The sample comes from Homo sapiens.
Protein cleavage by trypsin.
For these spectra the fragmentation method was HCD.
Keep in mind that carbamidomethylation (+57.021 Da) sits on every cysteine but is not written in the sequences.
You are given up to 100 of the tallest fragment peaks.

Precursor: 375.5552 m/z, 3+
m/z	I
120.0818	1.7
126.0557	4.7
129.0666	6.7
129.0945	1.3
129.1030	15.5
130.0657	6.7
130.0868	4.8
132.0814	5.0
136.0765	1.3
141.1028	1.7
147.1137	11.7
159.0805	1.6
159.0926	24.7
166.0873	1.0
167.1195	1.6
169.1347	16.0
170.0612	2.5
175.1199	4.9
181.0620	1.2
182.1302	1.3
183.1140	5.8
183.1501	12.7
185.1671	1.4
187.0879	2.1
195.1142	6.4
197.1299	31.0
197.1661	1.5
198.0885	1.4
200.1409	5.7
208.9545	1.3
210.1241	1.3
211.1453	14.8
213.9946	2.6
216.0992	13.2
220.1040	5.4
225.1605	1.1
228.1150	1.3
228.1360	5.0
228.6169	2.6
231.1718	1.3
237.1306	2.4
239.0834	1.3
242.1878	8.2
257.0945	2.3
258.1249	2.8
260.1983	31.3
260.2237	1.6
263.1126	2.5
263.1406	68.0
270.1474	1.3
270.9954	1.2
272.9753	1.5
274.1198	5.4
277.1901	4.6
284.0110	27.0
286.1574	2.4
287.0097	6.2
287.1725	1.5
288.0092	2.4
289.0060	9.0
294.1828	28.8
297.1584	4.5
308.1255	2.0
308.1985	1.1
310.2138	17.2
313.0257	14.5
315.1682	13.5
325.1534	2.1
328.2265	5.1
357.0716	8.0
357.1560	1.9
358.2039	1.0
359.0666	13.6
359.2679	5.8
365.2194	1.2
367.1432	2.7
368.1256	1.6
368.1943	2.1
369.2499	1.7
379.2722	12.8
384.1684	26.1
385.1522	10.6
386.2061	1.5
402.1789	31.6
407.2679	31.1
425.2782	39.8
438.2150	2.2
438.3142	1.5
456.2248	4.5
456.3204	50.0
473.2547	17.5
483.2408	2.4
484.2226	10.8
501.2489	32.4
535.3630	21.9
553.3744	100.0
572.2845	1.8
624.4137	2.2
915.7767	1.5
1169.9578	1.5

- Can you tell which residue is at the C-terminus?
  It is lysine (K).

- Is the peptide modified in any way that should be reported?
  No modification to report.

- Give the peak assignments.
  147.1137  y1
260.1983  y2
359.2679  y3
456.3204  y4
553.3744  y5
277.1901  y5++
624.4137  y6
274.1198  b2
402.1789  b3
501.2489  b4
572.2845  b5
129.1030  y1-H2O
130.0868  y1-NH3
242.1878  y2-H2O
384.1684  b3-H2O
385.1522  b3-NH3
483.2408  b4-H2O
484.2226  b4-NH3
473.2547  a4
294.1828  PPV internal
297.1584  SQV-H2O internal
310.2138  PVL internal
315.1682  SQV internal
365.2194  VAPP internal
386.2061  SQVA internal
407.2679  PPVL internal
159.0926  W immonium

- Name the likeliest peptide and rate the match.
  WSQVAPPVLK
How sure: 99%
Lower-ranked matches: none close

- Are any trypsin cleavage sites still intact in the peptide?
  No site was missed.